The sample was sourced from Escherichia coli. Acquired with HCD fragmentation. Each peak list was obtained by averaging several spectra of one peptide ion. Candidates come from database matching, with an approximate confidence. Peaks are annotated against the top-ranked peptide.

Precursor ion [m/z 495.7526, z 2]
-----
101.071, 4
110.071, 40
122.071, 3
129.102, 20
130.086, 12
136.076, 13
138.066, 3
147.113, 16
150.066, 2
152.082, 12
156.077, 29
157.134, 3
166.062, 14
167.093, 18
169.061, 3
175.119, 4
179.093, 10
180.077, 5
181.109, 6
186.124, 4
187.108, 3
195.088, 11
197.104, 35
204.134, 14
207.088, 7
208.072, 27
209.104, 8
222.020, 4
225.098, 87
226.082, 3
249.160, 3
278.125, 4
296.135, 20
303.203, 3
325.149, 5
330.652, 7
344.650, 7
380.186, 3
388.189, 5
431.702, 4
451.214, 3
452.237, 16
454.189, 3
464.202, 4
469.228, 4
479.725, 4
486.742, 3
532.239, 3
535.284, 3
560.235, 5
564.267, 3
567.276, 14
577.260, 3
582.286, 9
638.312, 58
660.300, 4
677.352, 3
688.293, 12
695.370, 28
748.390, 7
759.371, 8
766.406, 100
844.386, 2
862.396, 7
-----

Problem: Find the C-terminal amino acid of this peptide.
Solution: The residue is lysine (K).

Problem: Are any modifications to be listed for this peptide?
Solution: Yes. On the peptide: a sodium ion in place of a proton on E5.

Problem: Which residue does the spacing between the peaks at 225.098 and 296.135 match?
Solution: The difference is 71.037, which corresponds to alanine (A), residue mass 71.037.

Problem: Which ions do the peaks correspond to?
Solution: y1 +K 147.11; y2 +G 204.13; y3 +V 303.20; y5 +E(+21.98)Q 582.29; y6 +I 695.37; y7 +A 766.41; y8(2+) +H 452.24; b2 +SH 225.10; b3 +A 296.14; b8 844.39; y1-18 129.10; y1-17 130.09; y2-18 186.12; y2-17 187.11; y7-18 748.39; b2-18 207.09; b3-18 278.13; a2 197.10; internal HA-28 181.11; internal HA 209.10; immonium Q 101.07; immonium H 110.07

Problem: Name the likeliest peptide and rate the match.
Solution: SHAIEQVGK, carrying a sodium ion in place of a proton (+21.982 Da) at an undetermined site
Reliability: firm, 99%

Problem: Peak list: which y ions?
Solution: y1, y2, y3, y5, y6, y7 and y8.

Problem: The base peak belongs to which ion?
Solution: That peak, m/z 766.406, is y7: the last 7 residues (AIEQVGK), charge 1+.

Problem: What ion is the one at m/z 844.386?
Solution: Peak at m/z 844.386, assigned b8: the first 8 residues (SHAIEQVG), charge 1+.